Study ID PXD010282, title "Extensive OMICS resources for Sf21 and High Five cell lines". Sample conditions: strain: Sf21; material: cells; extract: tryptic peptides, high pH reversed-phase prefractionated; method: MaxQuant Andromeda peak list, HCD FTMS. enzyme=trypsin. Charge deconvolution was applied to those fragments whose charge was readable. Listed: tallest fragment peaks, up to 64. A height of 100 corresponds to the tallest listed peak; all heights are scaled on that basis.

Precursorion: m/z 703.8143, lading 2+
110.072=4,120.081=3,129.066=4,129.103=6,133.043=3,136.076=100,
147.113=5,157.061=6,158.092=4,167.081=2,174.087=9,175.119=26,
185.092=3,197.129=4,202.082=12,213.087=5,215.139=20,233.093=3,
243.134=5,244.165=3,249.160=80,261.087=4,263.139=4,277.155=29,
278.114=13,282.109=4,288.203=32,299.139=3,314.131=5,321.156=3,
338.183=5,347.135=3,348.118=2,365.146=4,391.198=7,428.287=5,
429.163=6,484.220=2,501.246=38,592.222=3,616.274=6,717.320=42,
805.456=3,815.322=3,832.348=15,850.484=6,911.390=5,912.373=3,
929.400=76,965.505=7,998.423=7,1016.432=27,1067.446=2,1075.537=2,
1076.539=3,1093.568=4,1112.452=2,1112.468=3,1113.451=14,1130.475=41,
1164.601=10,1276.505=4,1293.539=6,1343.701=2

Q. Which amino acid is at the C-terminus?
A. Arginine [R].

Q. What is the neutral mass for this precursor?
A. 1405.614 Da, which is the difference m/z − 1.00728 multiplied by 2.

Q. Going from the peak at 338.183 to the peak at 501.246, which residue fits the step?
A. It works out to 163.063, which fits tyrosine (Y) (residue mass 163.063).

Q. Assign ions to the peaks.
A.
| m/z | ion |
|---|---|
| 175.12 | y1+ |
| 338.18 | y2+ |
| 501.25 | y3+ |
| 616.27 | y4+ |
| 717.32 | y5+ |
| 832.35 | y6+ |
| 929.40 | y7+ |
| 1016.43 | y8+ |
| 1130.48 | y9+ |
| 1293.54 | y10+ |
| 277.16 | b2+ |
| 391.20 | b3+ |
| 158.09 | y1-NH3+ |
| 321.16 | y2-NH3+ |
| 484.22 | y3-NH3+ |
| 815.32 | y6-NH3+ |
| 911.39 | y7-H2O+ |
| 912.37 | y7-NH3+ |
| 998.42 | y8-H2O+ |
| 1112.47 | y9-H2O+ |
| 1113.45 | y9-NH3+ |
| 1276.51 | y10-NH3+ |
| 249.16 | a2+ |
| 167.08 | internal SP-H2O |
| 174.09 | internal NS-CO |
| 185.09 | internal SP |
| 202.08 | internal NS |
| 213.09 | internal PD |
| 278.11 | internal YN |
| 347.14 | internal YNS-H2O |
| 365.15 | internal YNS |
| 429.16 | internal PDTD |
| 592.22 | internal PDTDY |
| 136.08 | imm Y |

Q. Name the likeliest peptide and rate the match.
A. LYNSPDTDYYR (confidence 0.99)

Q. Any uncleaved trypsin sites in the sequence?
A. No missed sites.

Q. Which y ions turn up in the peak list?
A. y1, y2, y3, y4, y5, y6, y7, y8, y9 and y10.

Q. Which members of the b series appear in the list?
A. b2 and b3.